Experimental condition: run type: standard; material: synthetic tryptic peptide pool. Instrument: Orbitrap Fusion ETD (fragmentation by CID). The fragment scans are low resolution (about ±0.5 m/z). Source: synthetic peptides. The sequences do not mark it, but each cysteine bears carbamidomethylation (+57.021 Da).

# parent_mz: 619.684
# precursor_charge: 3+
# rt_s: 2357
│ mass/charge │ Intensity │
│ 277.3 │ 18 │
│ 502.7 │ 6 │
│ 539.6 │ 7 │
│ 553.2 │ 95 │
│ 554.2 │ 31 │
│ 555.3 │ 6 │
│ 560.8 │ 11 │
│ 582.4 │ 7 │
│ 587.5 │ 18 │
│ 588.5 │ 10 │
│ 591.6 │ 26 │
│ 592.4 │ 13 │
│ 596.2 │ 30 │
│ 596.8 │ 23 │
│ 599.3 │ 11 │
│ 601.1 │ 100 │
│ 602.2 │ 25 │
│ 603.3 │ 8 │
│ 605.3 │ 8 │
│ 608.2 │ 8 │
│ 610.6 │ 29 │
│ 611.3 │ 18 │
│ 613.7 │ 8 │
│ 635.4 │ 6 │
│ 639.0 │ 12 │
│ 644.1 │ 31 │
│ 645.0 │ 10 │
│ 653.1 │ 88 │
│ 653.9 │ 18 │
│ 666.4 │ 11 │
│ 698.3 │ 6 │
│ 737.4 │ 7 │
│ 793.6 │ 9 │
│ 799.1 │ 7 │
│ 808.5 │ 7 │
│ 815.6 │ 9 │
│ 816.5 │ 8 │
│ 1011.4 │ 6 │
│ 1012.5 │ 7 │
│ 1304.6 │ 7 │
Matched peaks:
m/z 277.3: y5++
m/z 553.2: y5+
m/z 554.2: y5+ iso1
m/z 560.8: b11++
m/z 587.5: b12-H2O++
m/z 596.2: b12++
m/z 613.7: p-H2O+++
m/z 644.1: b13-H2O++
m/z 653.1: b13++
m/z 666.4: y6+
m/z 737.4: y7+
m/z 793.6: b16++
m/z 1304.6: b13+
Sequence: QHLAALSSLQAALPPSPR
ID confidence: 0.90
Chemical formula: C82H137N25O24 | Matched intensity: 48% | Cleavages seen: 4 of 17 | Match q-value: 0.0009 | Measured neutral mass: 1856.030 Da | Termini: one end was not made by the enzyme | Order not fixed by the main ion series: Q1-A11, P14-S16, P17-R18